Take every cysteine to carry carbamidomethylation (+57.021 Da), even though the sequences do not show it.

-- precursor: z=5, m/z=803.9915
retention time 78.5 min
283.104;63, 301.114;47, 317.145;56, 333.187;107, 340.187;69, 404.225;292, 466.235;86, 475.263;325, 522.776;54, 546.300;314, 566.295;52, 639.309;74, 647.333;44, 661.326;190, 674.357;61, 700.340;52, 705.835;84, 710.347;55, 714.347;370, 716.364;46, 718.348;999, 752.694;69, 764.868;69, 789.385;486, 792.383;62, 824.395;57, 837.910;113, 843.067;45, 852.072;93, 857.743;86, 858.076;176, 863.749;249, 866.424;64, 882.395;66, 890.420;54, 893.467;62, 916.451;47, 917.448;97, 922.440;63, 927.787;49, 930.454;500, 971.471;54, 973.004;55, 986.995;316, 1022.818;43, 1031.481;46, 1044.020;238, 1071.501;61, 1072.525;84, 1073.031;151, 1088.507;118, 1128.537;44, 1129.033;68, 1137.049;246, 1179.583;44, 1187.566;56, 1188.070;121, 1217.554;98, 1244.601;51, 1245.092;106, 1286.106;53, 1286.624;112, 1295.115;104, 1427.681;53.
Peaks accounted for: [(333.187, "y3"), (404.225, "y4"), (475.263, "y5"), (661.326, "y7"), (718.348, "y8"), (789.385, "y9"), (917.448, "y10"), (1031.481, "y11"), (1088.507, "y12"), (1217.554, "y13"), (1427.681, "y15"), (714.347, "y15++"), (764.868, "y16++"), (546.300, "b4"), (674.357, "b5"), (466.235, "b7++"), (522.776, "b8++"), (566.295, "b9++"), (716.364, "b12++"), (837.910, "b14++"), (866.424, "b15++"), (930.454, "b16++"), (986.995, "b17++"), (1044.020, "b18++"), (1072.525, "b19++"), (1137.049, "b20++"), (1187.566, "b21++"), (1244.601, "b22++"), (1295.115, "b23++"), (863.749, "b23+++"), (700.340, "y8-H2O"), (705.835, "y15-NH3++"), (1128.537, "b20-NH3++"), (1286.106, "b23-H2O++"), (283.104, "int NEG-H2O"), (301.114, "int NEG"), (317.145, "int TNT"), (340.187, "int PIE"), (639.309, "int PIEGNQ"), (1073.031, "b19++ 13C"), (1129.033, "b20-NH3++ 13C"), (1188.070, "b21++ 13C"), (1245.092, "b22++ 13C")]
Putative peptide: FREIQQELSSGRNEGQLNGETNTPIEGNQAGDAAASAR - confident
PTMs: none
Chemical formula: C163H263N55O64
Monoisotopic mass: 4014.9016 Da
Explained intensity: 83%
Bond coverage: 26 of 37
Taxon: Homo sapiens
Measured neutral mass: 4014.921 Da
Order not fixed by the main ion series: F1-I4, Q6-E7, S10-R12, N13-E14, P24-I25, D32-A33, S36-R38

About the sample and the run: This sample is of Homo sapiens origin. The sample was digested using trypsin. These are HCD spectra.